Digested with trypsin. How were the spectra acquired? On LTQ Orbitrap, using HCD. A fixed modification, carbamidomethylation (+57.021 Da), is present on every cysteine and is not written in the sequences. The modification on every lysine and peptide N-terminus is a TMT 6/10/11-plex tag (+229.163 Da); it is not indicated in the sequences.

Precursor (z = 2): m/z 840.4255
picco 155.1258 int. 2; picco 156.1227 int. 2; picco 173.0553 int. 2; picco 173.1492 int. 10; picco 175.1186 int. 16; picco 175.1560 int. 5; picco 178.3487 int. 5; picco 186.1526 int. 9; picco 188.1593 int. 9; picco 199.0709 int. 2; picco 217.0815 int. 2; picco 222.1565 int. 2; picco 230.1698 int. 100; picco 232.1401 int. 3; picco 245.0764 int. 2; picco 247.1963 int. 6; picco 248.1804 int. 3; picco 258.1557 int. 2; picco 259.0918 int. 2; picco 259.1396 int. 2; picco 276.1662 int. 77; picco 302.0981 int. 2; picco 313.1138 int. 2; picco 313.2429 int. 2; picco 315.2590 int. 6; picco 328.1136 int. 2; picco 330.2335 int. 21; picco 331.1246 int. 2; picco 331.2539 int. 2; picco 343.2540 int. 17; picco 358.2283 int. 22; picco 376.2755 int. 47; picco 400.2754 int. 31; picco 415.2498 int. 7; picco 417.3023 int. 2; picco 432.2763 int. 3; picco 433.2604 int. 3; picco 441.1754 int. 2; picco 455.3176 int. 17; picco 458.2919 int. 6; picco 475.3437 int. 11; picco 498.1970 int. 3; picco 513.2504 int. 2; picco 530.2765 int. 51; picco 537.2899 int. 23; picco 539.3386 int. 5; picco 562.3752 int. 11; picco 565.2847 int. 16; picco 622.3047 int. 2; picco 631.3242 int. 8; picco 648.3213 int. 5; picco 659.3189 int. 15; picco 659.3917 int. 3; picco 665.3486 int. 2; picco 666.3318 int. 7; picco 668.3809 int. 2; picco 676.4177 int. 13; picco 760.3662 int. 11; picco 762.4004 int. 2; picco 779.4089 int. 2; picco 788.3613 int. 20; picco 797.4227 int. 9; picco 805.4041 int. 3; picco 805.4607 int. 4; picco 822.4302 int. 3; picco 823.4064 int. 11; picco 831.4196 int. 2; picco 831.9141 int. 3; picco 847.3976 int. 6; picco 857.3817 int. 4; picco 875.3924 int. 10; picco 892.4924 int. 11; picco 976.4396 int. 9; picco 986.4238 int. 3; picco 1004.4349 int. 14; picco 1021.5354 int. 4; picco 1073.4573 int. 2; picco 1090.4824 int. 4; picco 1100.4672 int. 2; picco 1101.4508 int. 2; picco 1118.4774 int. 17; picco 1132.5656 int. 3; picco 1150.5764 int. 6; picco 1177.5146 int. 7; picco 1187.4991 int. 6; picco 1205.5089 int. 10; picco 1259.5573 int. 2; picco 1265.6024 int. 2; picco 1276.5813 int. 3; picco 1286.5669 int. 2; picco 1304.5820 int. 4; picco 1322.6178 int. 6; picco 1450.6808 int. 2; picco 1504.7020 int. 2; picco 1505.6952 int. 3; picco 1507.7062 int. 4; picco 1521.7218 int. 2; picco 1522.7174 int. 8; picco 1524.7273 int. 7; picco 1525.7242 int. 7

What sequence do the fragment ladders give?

Neutral mass 1678.836 Da (precursor m/z 840.4255, 2+).

y series from the C-terminal end, starting value H2O + H+ (19.018):
y1 376.2755: +357.2577 = K(+229.16)
y2 475.3437: +99.0682 = V
y3 562.3752: +87.0315 = S
y4 676.4177: +114.0425 = N
y5 805.4607: +129.0430 = E
y6 892.4924: +87.0317 = S
y7 1021.5354: +129.0430 = E
y8 1150.5764: +129.0410 = E
y9 1265.6024: +115.0260 = D
y10 1322.6178: +57.0154 = G
End of the y ladder to MH+: 357.23 = Q with the terminal +229.16

Reading from the N-terminal end, the b series starts at a proton (1.007):
b1 358.2283: +357.2210 = Q with the terminal +229.16
b2 415.2498: +57.0215 = G
b3 530.2765: +115.0267 = D
b4 659.3189: +129.0424 = E
b5 788.3613: +129.0424 = E
b6 875.3924: +87.0311 = S
b7 1004.4349: +129.0425 = E
b8 1118.4774: +114.0425 = N
b9 1205.5089: +87.0315 = S
b10 1304.5820: +99.0731 = V
Last b ion to whole peptide (MH+, less water): 357.25 = K(+229.16)

Record: peptide QGDEESENSVK, matched; mass 1678.842 Da, calculated.

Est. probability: 99%
Peak labels:
ion	m/z
whole tag	230.1698
b3	530.2765
y1	376.2755
b1	358.2283
a1	330.2335
b5	788.3613
b8	1118.4774
b4	659.3189
b7	1004.4349
y4	676.4177
y3	562.3752
a5	760.3662
y6	892.4924
y2	475.3437
b9	1205.5089
b6	875.3924
a7	976.4396
a4	631.3242
a9	1177.5146
b2	415.2498
y10	1322.6178
y8	1150.5764
a6	847.3976
b9-H2O	1187.4991
y5	805.4607
b10	1304.5820
b6-H2O	857.3817
y7	1021.5354
a8	1090.4824
prec-NH3(2+)	831.9141
b7-H2O	986.4238
y4-NH3	659.3917
a10	1276.5813
y8-H2O	1132.5656
b3-NH3	513.2504
prec-H2O(2+)	831.4196
b8-NH3	1101.4508
y9	1265.6024
SEN internal	331.1246
b8-H2O	1100.4672
b10-H2O	1286.5669
GDE internal	302.0981
SEN-H2O internal	313.1138